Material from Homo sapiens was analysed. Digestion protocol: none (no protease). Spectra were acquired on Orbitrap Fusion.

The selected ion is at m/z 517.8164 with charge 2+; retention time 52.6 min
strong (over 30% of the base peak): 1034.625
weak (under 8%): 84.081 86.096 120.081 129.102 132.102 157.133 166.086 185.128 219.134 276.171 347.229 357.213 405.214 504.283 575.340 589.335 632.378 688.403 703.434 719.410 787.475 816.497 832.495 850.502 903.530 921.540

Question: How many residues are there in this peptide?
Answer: 9 residues long.

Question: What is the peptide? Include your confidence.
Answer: {"ALFKEVKSL": "99%"}

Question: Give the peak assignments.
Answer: 84.081 = imm(K-NH3); 86.096 = imm(L/I); 120.081 = imm(F); 132.102 = y1; 157.133 = a2; 185.128 = b2; 219.134 = y2; 347.229 = y3; 357.213 = internal KEV; 405.214 = internal FKE; 504.283 = internal FKEV; 575.340 = y5; 589.335 = b5; 688.403 = b6; 703.434 = y6; 816.497 = b7; 832.495 = y7-H2O; 850.502 = y7; 903.530 = b8; 1034.625 = p

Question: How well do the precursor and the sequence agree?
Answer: The error is +1.0 ppm, given a calculated m/z of 517.8159.

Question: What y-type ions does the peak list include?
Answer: y1, y2, y3, y5, y6 and y7.

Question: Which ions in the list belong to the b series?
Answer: b2, b5, b6, b7 and b8.